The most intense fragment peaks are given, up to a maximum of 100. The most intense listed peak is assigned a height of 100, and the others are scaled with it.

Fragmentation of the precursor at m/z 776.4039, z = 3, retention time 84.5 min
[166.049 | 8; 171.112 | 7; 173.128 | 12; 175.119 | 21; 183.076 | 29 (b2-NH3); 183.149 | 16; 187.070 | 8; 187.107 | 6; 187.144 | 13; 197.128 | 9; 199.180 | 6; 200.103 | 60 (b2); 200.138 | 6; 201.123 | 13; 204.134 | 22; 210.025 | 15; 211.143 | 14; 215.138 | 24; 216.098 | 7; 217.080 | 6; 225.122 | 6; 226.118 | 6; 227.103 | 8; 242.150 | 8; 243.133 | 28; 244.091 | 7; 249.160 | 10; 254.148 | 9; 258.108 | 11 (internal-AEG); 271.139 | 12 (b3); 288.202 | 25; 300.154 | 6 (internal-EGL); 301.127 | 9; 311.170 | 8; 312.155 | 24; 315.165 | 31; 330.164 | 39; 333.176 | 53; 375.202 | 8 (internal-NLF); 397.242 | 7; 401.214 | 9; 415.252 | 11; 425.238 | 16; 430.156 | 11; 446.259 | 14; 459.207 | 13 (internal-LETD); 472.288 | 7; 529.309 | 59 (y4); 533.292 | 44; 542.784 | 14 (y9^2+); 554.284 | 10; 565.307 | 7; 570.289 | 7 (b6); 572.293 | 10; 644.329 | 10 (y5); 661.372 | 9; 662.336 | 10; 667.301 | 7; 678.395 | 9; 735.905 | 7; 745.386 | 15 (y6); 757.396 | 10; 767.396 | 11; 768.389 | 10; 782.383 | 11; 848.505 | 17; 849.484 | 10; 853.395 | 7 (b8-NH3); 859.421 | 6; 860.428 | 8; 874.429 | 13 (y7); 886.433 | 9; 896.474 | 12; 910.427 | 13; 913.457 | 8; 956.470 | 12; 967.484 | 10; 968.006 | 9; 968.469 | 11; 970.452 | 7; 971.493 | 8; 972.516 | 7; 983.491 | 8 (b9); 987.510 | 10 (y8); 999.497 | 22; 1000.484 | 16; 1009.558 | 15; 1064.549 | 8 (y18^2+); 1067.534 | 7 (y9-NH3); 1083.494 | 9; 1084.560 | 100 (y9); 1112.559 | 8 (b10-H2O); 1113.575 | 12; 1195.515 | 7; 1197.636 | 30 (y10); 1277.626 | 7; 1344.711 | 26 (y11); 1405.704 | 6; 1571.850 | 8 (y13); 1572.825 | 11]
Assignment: AQAEGLWNLFLPLETDPERK
Reliability: high, 99%
Elemental formula: C106H163N27O32
Monoisotopic mass: 2326.1957 Da
Error: -2.5 ppm
Share of listed intensity explained: 33%
Bond coverage: 12 of 19
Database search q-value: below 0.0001
Protein: Acyl-CoA dehydrogenase family, member 10 (Acad10, A0ABZ3NNP8)
Measured neutral mass: 2326.190 Da
Order not shown by the fragments: A1-Q2, E4-L6, N8-L9, P17-K20

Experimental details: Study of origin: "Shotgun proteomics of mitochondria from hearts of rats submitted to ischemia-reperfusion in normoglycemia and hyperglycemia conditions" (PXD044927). Source species: Rattus norvegicus. The sample: material: cardiac mitochondria; treatment: ex vivo ischemia-reperfusion; medium: hyperglycemic Krebs-Henseleit buffer. Digestion protease: trypsin. Mass spectrometer: Q Exactive HF.